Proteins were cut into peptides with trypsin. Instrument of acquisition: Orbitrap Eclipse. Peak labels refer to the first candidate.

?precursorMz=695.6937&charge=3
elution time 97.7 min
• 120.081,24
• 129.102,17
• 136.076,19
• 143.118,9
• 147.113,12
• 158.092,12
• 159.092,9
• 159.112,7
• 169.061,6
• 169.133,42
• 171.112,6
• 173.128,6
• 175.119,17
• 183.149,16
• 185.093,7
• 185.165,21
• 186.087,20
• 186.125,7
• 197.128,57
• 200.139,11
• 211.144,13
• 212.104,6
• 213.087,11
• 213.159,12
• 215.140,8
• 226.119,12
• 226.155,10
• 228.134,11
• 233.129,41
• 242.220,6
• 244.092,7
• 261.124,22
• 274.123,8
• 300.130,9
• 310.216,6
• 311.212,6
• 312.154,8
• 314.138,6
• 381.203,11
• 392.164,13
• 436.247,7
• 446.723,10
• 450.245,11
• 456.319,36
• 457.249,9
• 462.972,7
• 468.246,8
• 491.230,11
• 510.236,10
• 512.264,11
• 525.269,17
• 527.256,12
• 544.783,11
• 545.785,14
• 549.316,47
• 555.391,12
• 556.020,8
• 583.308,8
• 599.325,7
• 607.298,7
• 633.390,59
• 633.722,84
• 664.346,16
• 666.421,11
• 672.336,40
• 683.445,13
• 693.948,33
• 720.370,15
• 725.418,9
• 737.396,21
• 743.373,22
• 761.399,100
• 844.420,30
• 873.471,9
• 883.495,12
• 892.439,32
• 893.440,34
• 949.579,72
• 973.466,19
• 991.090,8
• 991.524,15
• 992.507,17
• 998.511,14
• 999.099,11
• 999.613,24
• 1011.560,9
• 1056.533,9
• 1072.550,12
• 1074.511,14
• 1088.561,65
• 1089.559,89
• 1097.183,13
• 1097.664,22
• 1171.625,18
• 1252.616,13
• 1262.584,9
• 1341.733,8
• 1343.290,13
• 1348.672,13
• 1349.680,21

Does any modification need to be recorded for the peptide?
No, none.

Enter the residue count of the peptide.
20 residues.

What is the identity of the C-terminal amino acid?
Arginine [R].

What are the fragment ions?
* 175.119 = y1 +R
* 450.245 = y4 +GAF
* 549.316 = y5 +V
* 664.346 = y6 +D
* 761.399 = y7 +P
* 381.203 = y7²⁺
* 892.439 = y8 +M
* 446.723 = y8²⁺
* 1088.561 = y10 +PV
* 544.783 = y10²⁺
* 1348.672 = y12 +PY
* 186.087 = b2 +NA
* 300.130 = b3 +N
* 527.256 = b6 +VGA
* 737.396 = b8 +PL
* 743.373 = y7-H2O
* 169.061 = b2-NH3
* 510.236 = b6-NH3
* 720.370 = b8-NH3
* 158.092 = a2
* 226.119 = int(GAP)
* 228.134 = int(VGA)
* 312.154 = int(PDV)
* 457.249 = int(PYPV)
* 491.230 = int(YPVM)
* 120.081 = immonium F
* 136.076 = immonium Y
* 893.440 = y8+i

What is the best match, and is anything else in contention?
NANVGAPLPYPVMPDVGAFR
Conf.: almost certain, 99%

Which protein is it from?
Bacterial alpha-2-macroglobulin MG10 domain-containing protein (TGME49_288000, S8EWM8), residues 2300 to 2319.